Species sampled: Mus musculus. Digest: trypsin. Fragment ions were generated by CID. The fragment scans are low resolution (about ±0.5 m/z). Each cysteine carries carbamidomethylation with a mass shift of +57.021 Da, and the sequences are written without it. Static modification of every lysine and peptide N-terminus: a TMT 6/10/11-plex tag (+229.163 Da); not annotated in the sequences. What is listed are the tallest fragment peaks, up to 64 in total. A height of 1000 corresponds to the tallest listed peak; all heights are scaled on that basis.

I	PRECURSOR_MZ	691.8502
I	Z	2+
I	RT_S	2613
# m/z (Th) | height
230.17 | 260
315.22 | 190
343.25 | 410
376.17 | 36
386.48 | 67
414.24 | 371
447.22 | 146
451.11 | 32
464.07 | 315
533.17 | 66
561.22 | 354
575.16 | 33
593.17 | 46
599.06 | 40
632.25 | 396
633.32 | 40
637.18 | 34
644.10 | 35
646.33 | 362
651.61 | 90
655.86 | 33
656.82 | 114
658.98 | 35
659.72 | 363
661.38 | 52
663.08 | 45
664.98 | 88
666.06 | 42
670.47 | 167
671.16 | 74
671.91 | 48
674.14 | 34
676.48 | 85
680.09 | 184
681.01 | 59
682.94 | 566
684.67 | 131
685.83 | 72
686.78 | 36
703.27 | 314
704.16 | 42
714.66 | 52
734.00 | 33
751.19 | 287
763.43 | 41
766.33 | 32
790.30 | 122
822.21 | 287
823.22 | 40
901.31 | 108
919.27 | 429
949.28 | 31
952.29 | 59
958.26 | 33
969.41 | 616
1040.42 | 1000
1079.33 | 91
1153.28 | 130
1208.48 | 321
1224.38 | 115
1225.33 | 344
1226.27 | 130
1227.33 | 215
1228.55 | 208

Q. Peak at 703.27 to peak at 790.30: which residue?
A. The spacing of 87.03 matches serine (S), whose residue mass is 87.03.

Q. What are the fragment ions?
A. 315.22 a1; 343.25 b1; 376.17 y6++; 414.24 b2; 464.07 y3; 533.17 a3; 561.22 b3; 575.16 y4-H2O; 593.17 y4; 632.25 b4; 633.32 b4 13C; 663.08 y5-NH3; 680.09 y5; 681.01 y5 13C; 682.94 p-H2O++; 703.27 b5; 704.16 b5 13C; 751.19 y6; 790.30 b6; 822.21 y7; 823.22 y7 13C; 901.31 b7-H2O; 919.27 b7; 952.29 y8-NH3; 969.41 y8; 1040.42 y9; 1079.33 b8; 1208.48 b9

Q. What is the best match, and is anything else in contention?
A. LAFAASECER [99%]

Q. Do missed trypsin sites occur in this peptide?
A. It has none.